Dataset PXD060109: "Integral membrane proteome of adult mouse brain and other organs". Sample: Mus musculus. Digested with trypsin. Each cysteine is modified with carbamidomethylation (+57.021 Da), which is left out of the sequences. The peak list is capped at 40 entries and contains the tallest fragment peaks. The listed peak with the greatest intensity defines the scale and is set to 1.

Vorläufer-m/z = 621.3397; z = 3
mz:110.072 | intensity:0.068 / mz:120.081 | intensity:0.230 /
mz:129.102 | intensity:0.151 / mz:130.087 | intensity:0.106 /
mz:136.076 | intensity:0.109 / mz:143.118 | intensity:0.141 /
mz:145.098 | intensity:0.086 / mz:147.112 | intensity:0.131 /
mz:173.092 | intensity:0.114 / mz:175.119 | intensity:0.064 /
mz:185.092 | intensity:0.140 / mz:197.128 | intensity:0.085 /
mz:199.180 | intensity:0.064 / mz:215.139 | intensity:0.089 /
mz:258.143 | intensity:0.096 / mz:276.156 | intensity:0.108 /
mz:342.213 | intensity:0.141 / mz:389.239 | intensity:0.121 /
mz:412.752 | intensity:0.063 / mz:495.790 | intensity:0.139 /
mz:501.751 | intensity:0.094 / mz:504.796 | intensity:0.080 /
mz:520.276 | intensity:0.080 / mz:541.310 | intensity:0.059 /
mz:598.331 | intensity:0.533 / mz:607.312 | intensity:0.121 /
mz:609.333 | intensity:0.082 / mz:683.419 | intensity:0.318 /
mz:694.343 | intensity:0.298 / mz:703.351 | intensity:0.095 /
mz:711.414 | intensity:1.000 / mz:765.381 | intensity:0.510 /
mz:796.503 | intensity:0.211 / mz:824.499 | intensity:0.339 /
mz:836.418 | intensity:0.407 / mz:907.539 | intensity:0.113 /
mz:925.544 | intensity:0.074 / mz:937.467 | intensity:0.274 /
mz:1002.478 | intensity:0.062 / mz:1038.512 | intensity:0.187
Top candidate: VRDGLGILTTAASSMLEK
How sure: almost certain
Theoretical neutral mass: 1860.9979 Da | Matched intensity: 83% | Bond coverage: 13 of 17 | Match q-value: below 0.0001 | From protein: Glutamate receptor ionotropic, NMDA 2A (Grin2a, P35436) | Residues: 292-309 | Protein's organism: Mus musculus | Precursor neutral mass: 1860.997 Da
Interpreted peaks: 147.11 (y1); 276.16 (y2); 389.24 (y3); 520.28 (y4); 607.31 (y5); 694.34 (y6); 765.38 (y7); 836.42 (y8); 937.47 (y9); 1038.51 (y10); 541.31 (b5); 598.33 (b6); 711.41 (b7); 824.50 (b8); 412.75 (b8++); 925.54 (b9); 129.10 (y1-H2O); 130.09 (y1-NH3); 258.14 (y2-H2O); 120.08 (b2-NH3++); 907.54 (b9-H2O); 504.80 (b10-H2O++); 683.42 (a7); 796.50 (a8); 145.10 (internal TA-CO); 173.09 (internal TA); 197.13 (internal LT-H2O); 215.14 (internal LT)